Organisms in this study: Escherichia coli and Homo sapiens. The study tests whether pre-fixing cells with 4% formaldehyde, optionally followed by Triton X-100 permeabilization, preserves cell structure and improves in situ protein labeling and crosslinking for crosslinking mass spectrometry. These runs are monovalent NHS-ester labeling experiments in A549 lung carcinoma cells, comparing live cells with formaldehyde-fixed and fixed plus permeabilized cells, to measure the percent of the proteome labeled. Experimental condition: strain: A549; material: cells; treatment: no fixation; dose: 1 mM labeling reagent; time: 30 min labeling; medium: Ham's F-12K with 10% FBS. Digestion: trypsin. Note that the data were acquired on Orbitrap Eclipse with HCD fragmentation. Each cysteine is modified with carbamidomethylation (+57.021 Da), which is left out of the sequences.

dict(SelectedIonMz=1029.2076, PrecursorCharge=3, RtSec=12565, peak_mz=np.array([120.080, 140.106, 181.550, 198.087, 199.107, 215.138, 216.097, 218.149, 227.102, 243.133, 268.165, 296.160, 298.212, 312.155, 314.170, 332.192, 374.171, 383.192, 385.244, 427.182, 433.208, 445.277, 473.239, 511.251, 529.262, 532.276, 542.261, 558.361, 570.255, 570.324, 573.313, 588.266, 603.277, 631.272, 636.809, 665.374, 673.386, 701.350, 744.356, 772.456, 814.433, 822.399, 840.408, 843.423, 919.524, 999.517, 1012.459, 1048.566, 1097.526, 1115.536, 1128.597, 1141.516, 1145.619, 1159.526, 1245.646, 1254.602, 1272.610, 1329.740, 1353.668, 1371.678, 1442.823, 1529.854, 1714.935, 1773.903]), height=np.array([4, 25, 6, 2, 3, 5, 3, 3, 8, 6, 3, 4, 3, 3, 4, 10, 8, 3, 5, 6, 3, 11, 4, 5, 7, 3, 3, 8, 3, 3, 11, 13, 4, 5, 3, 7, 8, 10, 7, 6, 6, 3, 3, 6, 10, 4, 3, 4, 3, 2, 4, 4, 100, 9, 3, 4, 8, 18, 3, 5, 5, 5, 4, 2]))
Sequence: ELASQPDVDGFLVGGASLK[Propionyl]PEFVDIINAK, probability 0.90
Molecular formula: C140H221N33O45
Precursor mass error: -0.3 ppm
Share of listed intensity explained: 81%
Measured neutral mass: 3084.601 Da
Peak labels:
y10 1145.619
y11 1329.740
PEFVD internal 588.266
y10++ 573.313
y4 445.277
y3 332.192
PEFVDI internal 701.350
y8 919.524
b11 1159.526
b12 1272.610
PE internal 227.102
PEF internal 374.171
y5 558.361
y6 673.386
y11++ 665.374
b5 529.262
PDVD internal 427.182
y7 772.456
b2 243.133
b5-H2O 511.251
SLK[Propionyl] internal 385.244
y13 1529.854
PDVDGF internal 631.272
a2 215.138
y12 1442.823
b13 1371.678
b3-H2O 296.160
PEFV internal 473.239
imm. F 120.080
y9 1048.566
b3 314.170
y10-NH3 1128.597
b11-H2O 1141.516
y16 1714.935
b12-H2O 1254.602
b4-H2O 383.192
PE-CO internal 199.107
b10 1012.459
PDV internal 312.155
y2 218.149
DGFL internal 433.208
LK[Propionyl] internal 298.212
b13-H2O 1353.668
SQ internal 216.097
b8-H2O 822.399
b8 840.408
SQ-H2O internal 198.087